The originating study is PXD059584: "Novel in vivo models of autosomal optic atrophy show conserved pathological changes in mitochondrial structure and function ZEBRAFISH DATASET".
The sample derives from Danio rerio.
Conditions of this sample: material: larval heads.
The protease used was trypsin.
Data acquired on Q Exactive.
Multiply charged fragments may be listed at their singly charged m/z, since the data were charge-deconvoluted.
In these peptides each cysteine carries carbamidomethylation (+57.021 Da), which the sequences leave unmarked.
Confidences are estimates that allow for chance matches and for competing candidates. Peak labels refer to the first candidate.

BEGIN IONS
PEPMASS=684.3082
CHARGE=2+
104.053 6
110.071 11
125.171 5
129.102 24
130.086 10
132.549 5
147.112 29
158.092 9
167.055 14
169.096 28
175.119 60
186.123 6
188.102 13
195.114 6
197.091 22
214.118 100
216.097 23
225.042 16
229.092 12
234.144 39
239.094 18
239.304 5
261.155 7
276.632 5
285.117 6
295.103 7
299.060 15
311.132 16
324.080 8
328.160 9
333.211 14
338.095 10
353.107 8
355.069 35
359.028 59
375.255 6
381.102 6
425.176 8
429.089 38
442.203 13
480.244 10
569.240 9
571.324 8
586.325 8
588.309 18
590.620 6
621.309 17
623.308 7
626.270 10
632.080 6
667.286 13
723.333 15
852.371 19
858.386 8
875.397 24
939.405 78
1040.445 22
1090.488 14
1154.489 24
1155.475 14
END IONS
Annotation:
214.118 b2
939.405 y8
234.144 y2
147.112 y1
1154.489 y10
129.102 y1-H2O
216.097 int. NT
1040.445 y9
197.091 b2-NH3
852.371 y7
311.132 b3-NH3
723.333 y6
333.211 y3
188.102 int. NT-CO
229.092 int. NN
130.086 y1-NH3
480.244 y4
328.160 b3
569.240 y10-NH3^2
186.123 a2
104.053 imm M
Proposed sequence: VNNTSENEM(+15.99)VSK (confidence 0.99)
Modifications: oxidation on M9
Calculated monoisotopic mass: 1366.6035 Da
Precursor mass error: -1.2 ppm
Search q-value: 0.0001
Protein match: Chromosomal protein D1 (si:ch211-288g17.3, A3KPI6)
Residues: 362-373
Protein's organism: Danio rerio
Precursor neutral mass: 1366.602 Da
Stretches of unproven order: V1-N2, N7-E8